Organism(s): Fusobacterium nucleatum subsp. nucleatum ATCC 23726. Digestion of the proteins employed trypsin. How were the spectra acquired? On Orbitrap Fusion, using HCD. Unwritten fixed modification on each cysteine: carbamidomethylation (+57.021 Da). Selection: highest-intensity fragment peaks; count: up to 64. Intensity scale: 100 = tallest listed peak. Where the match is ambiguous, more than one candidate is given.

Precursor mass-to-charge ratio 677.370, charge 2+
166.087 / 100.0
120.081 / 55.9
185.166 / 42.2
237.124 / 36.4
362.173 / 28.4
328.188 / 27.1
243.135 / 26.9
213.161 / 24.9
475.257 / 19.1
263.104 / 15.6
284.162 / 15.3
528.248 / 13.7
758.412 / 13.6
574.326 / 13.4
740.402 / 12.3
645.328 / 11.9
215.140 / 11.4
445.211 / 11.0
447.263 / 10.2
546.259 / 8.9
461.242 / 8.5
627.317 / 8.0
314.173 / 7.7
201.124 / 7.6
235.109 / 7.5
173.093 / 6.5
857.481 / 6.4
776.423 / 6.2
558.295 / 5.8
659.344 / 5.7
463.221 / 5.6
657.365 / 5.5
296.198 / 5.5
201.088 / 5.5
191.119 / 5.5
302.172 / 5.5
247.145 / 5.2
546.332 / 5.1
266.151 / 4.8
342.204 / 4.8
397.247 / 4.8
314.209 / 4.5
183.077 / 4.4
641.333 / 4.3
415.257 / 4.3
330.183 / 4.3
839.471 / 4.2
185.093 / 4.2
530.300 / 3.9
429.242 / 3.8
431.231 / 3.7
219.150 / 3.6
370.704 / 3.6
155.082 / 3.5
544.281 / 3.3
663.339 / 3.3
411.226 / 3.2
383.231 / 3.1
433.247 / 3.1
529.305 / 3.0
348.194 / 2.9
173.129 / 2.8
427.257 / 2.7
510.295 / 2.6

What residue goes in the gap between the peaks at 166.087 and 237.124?
The interval measures 71.037 and matches alanine (A), residue mass 71.037.

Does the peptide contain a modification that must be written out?
No reportable modification.

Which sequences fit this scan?
#1 LVDFVTTVLEAF [firm, 99%]

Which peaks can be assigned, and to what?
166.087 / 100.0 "y1"
120.081 / 55.9 "imm(F)"
185.166 / 42.2 "a2"
237.124 / 36.4 "y2"
362.173 / 28.4 "internal VDF"
328.188 / 27.1 "b3"
243.135 / 26.9 "internal LE"
213.161 / 24.9 "b2"
475.257 / 19.1 "b4"
263.104 / 15.6 "internal DF"
284.162 / 15.3 "internal VTT-H2O"
528.248 / 13.7 "?"
758.412 / 13.6 "b7-H2O"
574.326 / 13.4 "b5"
740.402 / 12.3 "?"
645.328 / 11.9 "?"
215.140 / 11.4 "internal LE-CO"
445.211 / 11.0 "?"
447.263 / 10.2 "a4"
546.259 / 8.9 "?"
461.242 / 8.5 "y4-H2O"
627.317 / 8.0 "?"
314.173 / 7.7 "internal LEA"
201.124 / 7.6 "internal VT"
235.109 / 7.5 "internal DF-CO"
173.093 / 6.5 "internal EA-CO"
857.481 / 6.4 "b8-H2O"
776.423 / 6.2 "b7"
558.295 / 5.8 "?"
659.344 / 5.7 "?"
463.221 / 5.6 "internal DFVT"
657.365 / 5.5 "b6-H2O"
296.198 / 5.5 "internal TVL-H2O"
201.088 / 5.5 "internal EA"
191.119 / 5.5 "?"
302.172 / 5.5 "internal VTT"
247.145 / 5.2 "internal FV"
546.332 / 5.1 "a5"
266.151 / 4.8 "?"
342.204 / 4.8 "internal VLE"
397.247 / 4.8 "?"
314.209 / 4.5 "internal TVL"
183.077 / 4.4 "internal EA-H2O"
641.333 / 4.3 "?"
415.257 / 4.3 "internal TTVL"
330.183 / 4.3 "internal FVT-H2O"
839.471 / 4.2 "?"
185.093 / 4.2 "?"
530.300 / 3.9 "?"
429.242 / 3.8 "?"
431.231 / 3.7 "?"
219.150 / 3.6 "internal FV-CO"
370.704 / 3.6 "?"
155.082 / 3.5 "?"
544.281 / 3.3 "?"
663.339 / 3.3 "?"
411.226 / 3.2 "?"
383.231 / 3.1 "?"
433.247 / 3.1 "?"
529.305 / 3.0 "?"
348.194 / 2.9 "internal FVT"
173.129 / 2.8 "internal VT-CO"
427.257 / 2.7 "?"
510.295 / 2.6 "?"

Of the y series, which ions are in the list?
y1 and y2.

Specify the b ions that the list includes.
b2, b3, b4, b5 and b7.

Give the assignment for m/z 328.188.
Assignment for m/z 328.188: b3, i.e. the first 3 residues (LVD), charge 1+.

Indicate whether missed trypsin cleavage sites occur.
Zero.